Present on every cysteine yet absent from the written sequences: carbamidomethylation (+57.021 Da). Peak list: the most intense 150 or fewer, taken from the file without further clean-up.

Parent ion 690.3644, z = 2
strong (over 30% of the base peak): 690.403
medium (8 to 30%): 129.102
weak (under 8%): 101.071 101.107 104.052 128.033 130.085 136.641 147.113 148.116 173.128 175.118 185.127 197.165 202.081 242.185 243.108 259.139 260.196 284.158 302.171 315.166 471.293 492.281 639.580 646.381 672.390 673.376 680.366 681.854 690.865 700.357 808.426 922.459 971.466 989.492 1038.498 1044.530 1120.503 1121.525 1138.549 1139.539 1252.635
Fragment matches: y1 at 147.113, y2 at 260.196, y4 at 492.281, y6 at 680.366, y7 at 808.426, y8 at 922.459, y10 at 1138.549, b2 at 242.185, b6 at 700.357, b9 at 989.492, y1-H2O at 129.102, y1-NH3 at 130.085, y10-NH3 at 1121.525, b9-H2O at 971.466, a1 at 101.107, prec-NH3++ at 681.854, NQ internal at 243.108, Imm-Q at 101.071, Imm-M at 104.052, y1 isotope at 148.116
Peptide matches: {"KLTDNQTSTMIK": "secure, 99%"}
Mods: none
Matched intensity: 27%
Bond coverage: 8 of 11
Stretches of unproven order: K1-L2, T3-D4, T7-S8

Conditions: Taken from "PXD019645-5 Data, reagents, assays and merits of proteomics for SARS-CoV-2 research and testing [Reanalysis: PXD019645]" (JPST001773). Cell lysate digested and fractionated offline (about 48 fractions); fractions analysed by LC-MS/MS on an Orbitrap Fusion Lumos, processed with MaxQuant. The peptides come from proteins digested with trypsin. Data were collected on Orbitrap Fusion Lumos.